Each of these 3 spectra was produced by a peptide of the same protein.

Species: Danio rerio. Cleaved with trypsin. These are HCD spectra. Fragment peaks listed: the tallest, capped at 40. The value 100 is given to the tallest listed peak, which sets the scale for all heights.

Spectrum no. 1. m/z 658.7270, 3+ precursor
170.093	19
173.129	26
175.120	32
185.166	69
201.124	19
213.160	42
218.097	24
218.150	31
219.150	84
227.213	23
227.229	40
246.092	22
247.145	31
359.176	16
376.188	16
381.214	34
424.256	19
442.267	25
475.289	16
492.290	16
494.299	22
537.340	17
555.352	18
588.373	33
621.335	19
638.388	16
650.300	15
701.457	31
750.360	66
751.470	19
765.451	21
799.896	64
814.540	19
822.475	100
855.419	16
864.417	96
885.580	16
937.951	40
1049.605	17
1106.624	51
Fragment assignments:
  218.15 y(2) +AK
  381.21 y(3) +Y
  494.30 y(4) +L
  765.45 y(7) +GTI
  822.48 y(8) +G
  1049.61 y(11) +GGL
  1106.62 y(12) +G
  213.16 b(2) +IV
  442.27 b(5) +AAS
  555.35 b(6) +L
  201.12 y(2)-NH3
  424.26 b(5)-H2O
  537.34 b(6)-H2O
  751.47 b(8)-H2O
  185.17 a(2)
Top hit: IVAASLLTVGGGLGGTILYAK
ID confidence: very strong, 99%

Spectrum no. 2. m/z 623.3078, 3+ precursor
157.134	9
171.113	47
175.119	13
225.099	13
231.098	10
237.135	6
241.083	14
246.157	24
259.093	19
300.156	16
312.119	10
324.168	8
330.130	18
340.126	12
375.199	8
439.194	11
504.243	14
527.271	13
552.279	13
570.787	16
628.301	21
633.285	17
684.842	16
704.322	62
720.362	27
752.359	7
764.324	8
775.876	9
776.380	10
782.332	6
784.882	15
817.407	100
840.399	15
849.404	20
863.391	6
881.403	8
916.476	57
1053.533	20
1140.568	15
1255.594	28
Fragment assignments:
  175.12 y(1) +R
  246.16 y(2) +A
  375.20 y(3) +E
  504.24 y(4) +E
  633.29 y(5) +E
  704.32 y(6) +A
  817.41 y(7) +I
  916.48 y(8) +V
  1053.53 y(9) +H
  527.27 y(9)²⁺
  1140.57 y(10) +S
  570.79 y(10)²⁺
  1255.59 y(11) +D
  628.30 y(11)²⁺
  684.84 y(12)²⁺ +I
  720.36 y(13)²⁺ +A
  784.88 y(14)²⁺ +E
  849.40 y(15)²⁺ +E
  171.11 b(2) +GI
  300.16 b(3) +E
  775.88 y(14)-H2O²⁺
  840.40 y(15)-H2O²⁺
  225.10 internal-SH
  231.10 internal-EE-CO
  237.14 internal-HV
  241.08 internal-EE-H2O
  259.09 internal-EE
  312.12 internal-EEA-H2O
  324.17 internal-SHV
  330.13 internal-EEA
  340.13 internal-DSH
  439.19 internal-DSHV
  776.38 y(14)-H2O²⁺+i
Top hit: GIEEAIDSHVIAEEEAR
ID confidence: very strong, 99%

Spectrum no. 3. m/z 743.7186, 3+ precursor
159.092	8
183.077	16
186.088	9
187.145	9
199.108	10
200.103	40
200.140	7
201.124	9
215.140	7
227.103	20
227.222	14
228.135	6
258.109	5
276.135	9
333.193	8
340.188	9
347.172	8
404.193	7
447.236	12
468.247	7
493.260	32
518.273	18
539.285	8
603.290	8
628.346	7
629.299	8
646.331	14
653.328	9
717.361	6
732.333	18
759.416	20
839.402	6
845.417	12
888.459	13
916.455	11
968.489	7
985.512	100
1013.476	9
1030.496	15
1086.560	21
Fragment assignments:
  333.19 y(2) +WK
  447.24 y(3) +N
  518.27 y(4) +A
  646.33 y(5) +Q
  759.42 y(6) +I
  888.46 y(7) +E
  985.51 y(8) +P
  493.26 y(8)²⁺
  1086.56 y(9) +T
  200.10 b(2) +AQ
  347.17 b(3) +F
  603.29 b(5) +QQ
  732.33 b(6) +E
  845.42 b(7) +L
  916.46 b(8) +A
  1030.50 b(9) +N
  968.49 y(8)-NH3
  183.08 b(2)-NH3
  1013.48 b(9)-NH3
  186.09 internal-AN
  187.15 internal-IT-CO
  199.11 internal-TP
  200.14 internal-NI-CO
  215.14 internal-IT
  227.10 internal-PE
  228.14 internal-NI
  258.11 internal-QE
  276.14 internal-QF
  340.19 internal-PEI
  404.19 internal-QFQ
  468.25 internal-PEIQ
  539.29 internal-PEIQA
  653.33 internal-PEIQAN
  159.09 immonium W
Top hit: AQFQQELANITPEIQANWK
ID confidence: very strong, 99%

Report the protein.
MICOS complex subunit MIC60 (immt, Q6PFS4).

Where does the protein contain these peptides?
IVAASLLTVGGGLGGTILYAK (45-65), AQFQQELANITPEIQANWK (373-391), GIEEAIDSHVIAEEEAR (549-565).

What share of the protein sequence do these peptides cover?
57 of 757 residues (8%).